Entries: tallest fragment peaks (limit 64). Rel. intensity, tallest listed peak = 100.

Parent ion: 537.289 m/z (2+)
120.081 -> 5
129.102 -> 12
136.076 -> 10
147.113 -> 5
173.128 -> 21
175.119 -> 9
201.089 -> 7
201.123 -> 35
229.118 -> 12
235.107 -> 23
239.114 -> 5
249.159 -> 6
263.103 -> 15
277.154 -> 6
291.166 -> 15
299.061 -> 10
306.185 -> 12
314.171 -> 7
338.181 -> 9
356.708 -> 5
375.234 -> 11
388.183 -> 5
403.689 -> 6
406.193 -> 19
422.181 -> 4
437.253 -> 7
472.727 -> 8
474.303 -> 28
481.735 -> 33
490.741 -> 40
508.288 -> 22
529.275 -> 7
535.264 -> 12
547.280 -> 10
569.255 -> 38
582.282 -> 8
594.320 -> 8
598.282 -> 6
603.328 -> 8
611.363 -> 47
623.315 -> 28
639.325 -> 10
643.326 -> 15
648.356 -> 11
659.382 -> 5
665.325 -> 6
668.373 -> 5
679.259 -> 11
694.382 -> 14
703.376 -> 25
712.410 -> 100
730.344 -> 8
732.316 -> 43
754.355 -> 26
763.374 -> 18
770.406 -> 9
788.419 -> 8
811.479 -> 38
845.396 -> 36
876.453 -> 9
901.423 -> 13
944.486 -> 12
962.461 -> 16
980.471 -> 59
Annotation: {"175.119": "y1", "375.234": "y3", "474.303": "y4", "611.363": "y5", "306.185": "y5++", "712.410": "y6", "356.708": "y6++", "811.479": "y7", "263.103": "b2", "235.107": "a2", "338.181": "internal-VTH", "437.253": "internal-VTHV", "120.081": "imm(F)"}
Assignment: DFVTHVLSR
Chance of being right: 99%
Not ruled out: none
PTMs: none | Elemental formula: C48H76N14O14 | Cleavages seen: 6 of 8 | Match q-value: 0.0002 | Protein match: Uncharacterized protein (PPAR00522_LOCUS12824, A0A7S0V0L4) | Position in protein: 556-564 | Observed mass: 1072.563 Da | Order not shown by the fragments: D1-F2, L7-S8

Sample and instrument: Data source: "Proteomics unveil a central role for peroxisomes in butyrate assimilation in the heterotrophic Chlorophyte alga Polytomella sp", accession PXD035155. Sample from Polytomella sp. SAG 198.80. Protease: trypsin. Instrument used: Q Exactive HF.